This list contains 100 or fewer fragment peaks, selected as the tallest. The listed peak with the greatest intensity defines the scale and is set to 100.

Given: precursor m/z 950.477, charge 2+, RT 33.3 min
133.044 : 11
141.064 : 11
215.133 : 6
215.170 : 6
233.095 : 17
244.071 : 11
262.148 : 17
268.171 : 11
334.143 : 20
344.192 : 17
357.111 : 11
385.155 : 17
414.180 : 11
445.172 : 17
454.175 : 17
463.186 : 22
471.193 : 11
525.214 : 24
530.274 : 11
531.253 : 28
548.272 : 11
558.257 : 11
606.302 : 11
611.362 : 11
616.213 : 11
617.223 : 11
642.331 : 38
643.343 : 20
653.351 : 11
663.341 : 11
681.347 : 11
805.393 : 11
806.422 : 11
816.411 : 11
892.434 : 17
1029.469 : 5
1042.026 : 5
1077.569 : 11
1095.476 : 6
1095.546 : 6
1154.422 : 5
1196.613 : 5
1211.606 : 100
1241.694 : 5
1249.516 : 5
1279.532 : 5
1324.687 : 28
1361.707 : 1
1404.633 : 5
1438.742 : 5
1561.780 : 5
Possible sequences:
  TMTEIIPGLQGDIPGDSR, 90%
Share of listed intensity explained: 39%; Bonds covered: 7 of 17; Organism: Cicer arietinum; Precursor neutral mass: 1898.939 Da
Assigned peaks:
233.095,b2
262.148,y2
334.143,b3
445.172,b4-H2O
463.186,b4
531.253,y5
558.257,b5-H2O
606.302,y12²⁺
1211.606,y12
1324.687,y13

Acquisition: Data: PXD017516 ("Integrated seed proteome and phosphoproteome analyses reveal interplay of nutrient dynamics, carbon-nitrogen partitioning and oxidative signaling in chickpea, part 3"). The sample is from Cicer arietinum. Conditions of this sample: material: seed; extract: TiO2 phosphopeptide enrichment. The protease here was trypsin. The measurements were made on TripleTOF 6600.